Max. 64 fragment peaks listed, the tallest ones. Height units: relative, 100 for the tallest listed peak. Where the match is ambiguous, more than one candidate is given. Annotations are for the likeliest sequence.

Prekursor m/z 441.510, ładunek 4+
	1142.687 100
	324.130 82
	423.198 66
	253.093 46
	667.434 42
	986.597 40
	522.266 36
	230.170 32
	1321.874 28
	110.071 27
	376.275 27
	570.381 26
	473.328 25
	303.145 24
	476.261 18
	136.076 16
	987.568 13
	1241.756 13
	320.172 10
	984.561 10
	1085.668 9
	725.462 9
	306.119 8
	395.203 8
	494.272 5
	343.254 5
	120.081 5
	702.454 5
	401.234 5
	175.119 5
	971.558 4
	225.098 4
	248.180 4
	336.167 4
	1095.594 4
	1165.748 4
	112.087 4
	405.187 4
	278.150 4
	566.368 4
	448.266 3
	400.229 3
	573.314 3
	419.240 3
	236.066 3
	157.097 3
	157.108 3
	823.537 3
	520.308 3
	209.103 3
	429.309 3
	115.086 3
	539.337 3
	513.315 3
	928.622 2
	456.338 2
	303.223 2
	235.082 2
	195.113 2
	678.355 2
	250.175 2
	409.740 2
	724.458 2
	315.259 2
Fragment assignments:
110.071: imm(H)
112.087: imm(R-NH3)
136.076: imm(Y)
157.097: int(VG)
195.113: int(PP)
209.103: int(HA)
225.098: a2
230.170: intact tag
235.082: b2-H2O
253.093: b2
306.119: b3-H2O
320.172: int(YR)
324.130: b3
376.275: y1
395.203: a4
405.187: b4-H2O
419.240: int(VYR)
423.198: b4
448.266: int(RPPP)
473.328: y2
476.261: int(GVYR)
494.272: a5
522.266: b5
570.381: y3
667.434: y4
678.355: b7
823.537: y5
986.597: y6
1085.668: y7
1142.687: y8
1241.756: y9
Peptide candidates:
1. DHAVVVGVYRPPPK(tmt) 99%
PTMs: a TMT 6/10/11-plex tag on K14; Chemical formula: C79[13C]4H132N21[15N]O20; Calculated mass: 1762.0093 Da; Backbone bonds with an ion: 12 of 13; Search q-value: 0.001; Protein's organism: Homo sapiens; Order not shown by the fragments: D1-H2

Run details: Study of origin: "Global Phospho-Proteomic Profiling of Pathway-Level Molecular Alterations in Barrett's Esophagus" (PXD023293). Origin (species): Homo sapiens. Sample details: material: esophageal biopsy; multiplexed: Barrett's esophagus, paired adjacent normal and non-Barrett's control biopsies. Protein digestion was performed with trypsin. Acquired on Q Exactive HF-X. Fragments with a clear isotope pattern were recalculated as singly charged ions.